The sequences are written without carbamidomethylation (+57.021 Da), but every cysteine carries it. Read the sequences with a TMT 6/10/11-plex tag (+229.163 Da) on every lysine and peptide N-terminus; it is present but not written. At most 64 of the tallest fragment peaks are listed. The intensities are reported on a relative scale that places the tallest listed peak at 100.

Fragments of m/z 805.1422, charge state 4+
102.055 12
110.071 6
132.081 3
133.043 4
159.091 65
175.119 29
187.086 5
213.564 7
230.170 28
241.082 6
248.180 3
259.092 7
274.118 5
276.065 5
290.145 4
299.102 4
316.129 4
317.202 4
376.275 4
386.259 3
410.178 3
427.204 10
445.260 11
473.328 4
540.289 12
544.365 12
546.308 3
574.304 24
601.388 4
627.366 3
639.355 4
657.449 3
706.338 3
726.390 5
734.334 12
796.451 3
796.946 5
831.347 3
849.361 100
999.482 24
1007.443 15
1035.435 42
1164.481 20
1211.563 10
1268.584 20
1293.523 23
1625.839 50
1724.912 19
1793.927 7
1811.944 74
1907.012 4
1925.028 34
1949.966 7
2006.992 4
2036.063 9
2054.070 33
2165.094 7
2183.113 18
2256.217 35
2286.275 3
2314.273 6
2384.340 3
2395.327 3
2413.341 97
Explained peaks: [(175.119, "y1 +R"), (290.145, "y2 +D"), (427.204, "y3 +H"), (540.289, "y4 +I"), (639.355, "y5 +V"), (726.390, "y6 +S"), (999.482, "y9 +GES"), (1211.563, "y11 +PN[Deamidated]"), (1268.584, "y12 +G"), (1625.839, "y13 +K"), (1724.912, "y14 +V"), (1811.944, "y15 +S"), (1925.028, "y16 +I"), (2054.070, "y17 +E"), (2183.113, "y18 +E"), (317.202, "b1 +S"), (445.260, "b2 +Q"), (574.304, "b3 +E"), (734.334, "b4 +C"), (849.361, "b5 +D"), (1035.435, "b6 +W"), (1164.481, "b7 +E"), (1293.523, "b8 +E"), (1949.966, "b12"), (2006.992, "b13 +G"), (410.178, "y3-NH3"), (1793.927, "y15-H2O"), (1907.012, "y16-H2O"), (2036.063, "y17-H2O"), (2165.094, "y18-H2O"), (831.347, "b5-H2O"), (546.308, "a3"), (706.338, "a4"), (1007.443, "a6"), (241.082, "int. EE-H2O"), (259.092, "int. EE"), (276.065, "int. CD"), (316.129, "int. WE"), (544.365, "int. SVK"), (601.388, "int. SVKG"), (627.366, "int. KGPN[Deamidated]"), (657.449, "int. ISVK"), (102.055, "imm E"), (110.071, "imm H"), (133.043, "imm C(cam)"), (159.091, "imm W"), (230.170, "tag ion")]
Proposed sequence: SQECDWEEISVKGPN[Deamidated]GESSVIHDR, probability 98%
PTMs: deamidation on N15; Chemical formula: C130[13C]8H215N35[15N]2O49S; Theoretical neutral mass: 3216.5399 Da; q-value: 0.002; Protein match: Periplakin (PPL, O60437); Location: 1690-1713; Taxon: Homo sapiens; Measured neutral mass: 3216.540 Da; Order taken from the database: P14-N15, G16-S18

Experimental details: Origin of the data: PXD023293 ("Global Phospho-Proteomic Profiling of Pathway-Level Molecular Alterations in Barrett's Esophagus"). The origin of the sample is Homo sapiens. Sample conditions: material: esophageal biopsy; multiplexed: Barrett's esophagus, paired adjacent normal and non-Barrett's control biopsies. Proteolytic enzyme: trypsin. Instrument: Q Exactive HF-X. Fragment m/z values are singly charged equivalents where a charge could be assigned, and as recorded otherwise.